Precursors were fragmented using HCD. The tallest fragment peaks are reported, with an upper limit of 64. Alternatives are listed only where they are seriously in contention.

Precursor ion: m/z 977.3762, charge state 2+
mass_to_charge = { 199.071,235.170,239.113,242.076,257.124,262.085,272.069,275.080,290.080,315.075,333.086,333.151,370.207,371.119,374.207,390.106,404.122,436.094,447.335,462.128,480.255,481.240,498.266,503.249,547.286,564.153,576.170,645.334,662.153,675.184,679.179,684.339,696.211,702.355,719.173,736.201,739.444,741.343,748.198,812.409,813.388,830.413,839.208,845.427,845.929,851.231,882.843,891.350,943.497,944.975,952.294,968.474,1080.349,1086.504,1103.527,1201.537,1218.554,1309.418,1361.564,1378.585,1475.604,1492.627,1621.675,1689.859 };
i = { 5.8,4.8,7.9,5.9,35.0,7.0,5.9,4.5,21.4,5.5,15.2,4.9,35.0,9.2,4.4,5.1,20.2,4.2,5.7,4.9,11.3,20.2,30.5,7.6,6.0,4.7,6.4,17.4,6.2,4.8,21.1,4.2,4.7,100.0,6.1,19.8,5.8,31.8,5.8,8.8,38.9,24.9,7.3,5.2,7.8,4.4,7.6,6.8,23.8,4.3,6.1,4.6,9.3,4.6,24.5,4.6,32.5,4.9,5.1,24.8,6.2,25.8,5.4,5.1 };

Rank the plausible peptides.
#1 (+43.01)-EC(+57.02)ENC(+57.02)DC(+57.02)LQGFQLTH: 99%

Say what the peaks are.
[(239.113, "y2-H2O"), (257.124, "y2"), (262.085, "int. C(+57.02)E-CO"), (272.069, "int. C(+57.02)E-H2O"), (275.080, "int. NC(+57.02)"), (290.080, "int. C(+57.02)E"), (315.075, "b2-H2O"), (333.086, "b2"), (370.207, "y3"), (390.106, "int. NC(+57.02)D"), (404.122, "int. C(+57.02)EN"), (436.094, "int. C(+57.02)DC(+57.02)"), (462.128, "b3"), (480.255, "y4-H2O"), (481.240, "y4-NH3"), (498.266, "y4"), (564.153, "int. C(+57.02)ENC(+57.02)"), (576.170, "b4"), (645.334, "y5"), (684.339, "y6-H2O"), (702.355, "y6"), (719.173, "b5-NH3"), (736.201, "b5"), (812.409, "y7-H2O"), (813.388, "y7-NH3"), (830.413, "y7"), (851.231, "b6"), (882.843, "y14-NH3^2"), (891.350, "y14^2"), (943.497, "y8"), (1086.504, "y9-NH3"), (1103.527, "y9"), (1201.537, "y10-NH3"), (1218.554, "y10"), (1309.418, "b10"), (1361.564, "y11-NH3"), (1378.585, "y11"), (1475.604, "y12-NH3"), (1492.627, "y12"), (1621.675, "y13")]

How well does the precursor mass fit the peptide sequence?
We calculate m/z 977.3798, so the error is -3.7 ppm.